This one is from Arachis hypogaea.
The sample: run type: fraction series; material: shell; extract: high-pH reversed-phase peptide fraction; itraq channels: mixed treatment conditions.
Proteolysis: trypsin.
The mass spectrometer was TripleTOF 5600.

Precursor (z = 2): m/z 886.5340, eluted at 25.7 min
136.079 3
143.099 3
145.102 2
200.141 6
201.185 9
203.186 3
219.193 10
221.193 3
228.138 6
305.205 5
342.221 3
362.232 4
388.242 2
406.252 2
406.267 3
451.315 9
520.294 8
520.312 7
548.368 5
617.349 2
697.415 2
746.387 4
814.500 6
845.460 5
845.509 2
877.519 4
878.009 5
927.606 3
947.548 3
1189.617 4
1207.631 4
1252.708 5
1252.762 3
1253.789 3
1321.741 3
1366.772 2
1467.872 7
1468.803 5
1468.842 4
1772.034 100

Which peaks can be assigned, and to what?
y_1+ +K(itraq8)	451.315
y_4+ +SYL	814.500
y_8+	1252.762
y_9+ +N	1366.772
b_1+ +(itraq8)-T	406.267
b_2+ +N	520.312
b_3+ +P	617.349
b_4+ +E	746.387
b_5+ +V	845.460
b_9+	1321.741
precursor-H2O++	877.519
precursor-NH3++	878.009
precursor+	1772.034
immonium Y	136.079

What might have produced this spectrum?
(itraq8)-TNPEVLSYLK(itraq8) (confidence 99%)

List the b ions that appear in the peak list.
b1, b2, b3, b4, b5 and b9.

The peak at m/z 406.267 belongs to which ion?
It is b_1+ at m/z 406.267: the first residue (T), charge 1+.

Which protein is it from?
Prolyl endopeptidase (Ahy_B09g099617, A0A444XV98), residues 102 to 111; it is shared, with other genes numbering 2.